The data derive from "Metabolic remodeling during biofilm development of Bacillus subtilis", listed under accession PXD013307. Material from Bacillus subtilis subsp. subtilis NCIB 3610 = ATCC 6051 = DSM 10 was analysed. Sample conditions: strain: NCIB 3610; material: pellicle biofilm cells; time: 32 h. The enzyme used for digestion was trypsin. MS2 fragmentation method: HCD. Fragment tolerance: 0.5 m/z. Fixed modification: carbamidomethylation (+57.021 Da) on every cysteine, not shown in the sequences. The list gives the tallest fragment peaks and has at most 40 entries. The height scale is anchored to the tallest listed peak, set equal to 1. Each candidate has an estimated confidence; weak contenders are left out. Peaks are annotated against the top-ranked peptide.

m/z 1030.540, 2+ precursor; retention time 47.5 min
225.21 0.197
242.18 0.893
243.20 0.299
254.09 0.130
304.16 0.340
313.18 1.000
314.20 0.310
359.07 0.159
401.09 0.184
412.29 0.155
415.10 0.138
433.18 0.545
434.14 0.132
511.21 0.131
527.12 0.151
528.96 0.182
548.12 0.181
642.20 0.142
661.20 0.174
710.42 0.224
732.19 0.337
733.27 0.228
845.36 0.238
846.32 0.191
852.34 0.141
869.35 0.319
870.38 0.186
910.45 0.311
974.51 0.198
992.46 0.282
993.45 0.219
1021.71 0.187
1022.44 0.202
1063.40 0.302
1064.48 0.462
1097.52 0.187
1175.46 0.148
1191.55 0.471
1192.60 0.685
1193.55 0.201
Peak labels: 304.16: y2 +ER, 433.18: y3 +E, 548.12: y4 +D, 661.20: y5 +L, 732.19: y6 +A, 845.36: y7 +L, 992.46: y8 +F, 1063.40: y9 +A, 1191.55: y10 +Q, 910.45: y16²⁺, 242.18: b2 +IQ, 313.18: b3 +A, 412.29: b4 +V, 527.12: b5 +D, 642.20: b6 +D, 869.35: b8 +KV, 415.10: y3-H2O, 225.21: b2-NH3, 852.34: b8-NH3, 1021.71: p-H2O²⁺, 1022.44: p-NH3²⁺, 434.14: y3+i, 870.38: b8+i, 993.45: y8+i
Rank 1: IQAVDDKVQAFLALDEER
Posterior probability: 99%
Other contenders: n/a
Modifications: none
Calculated mass: 2059.0586 Da
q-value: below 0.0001
Source protein: Glutamyl-tRNA(Gln) amidotransferase subunit A (gatA, O06491)
Taxon: Bacillus subtilis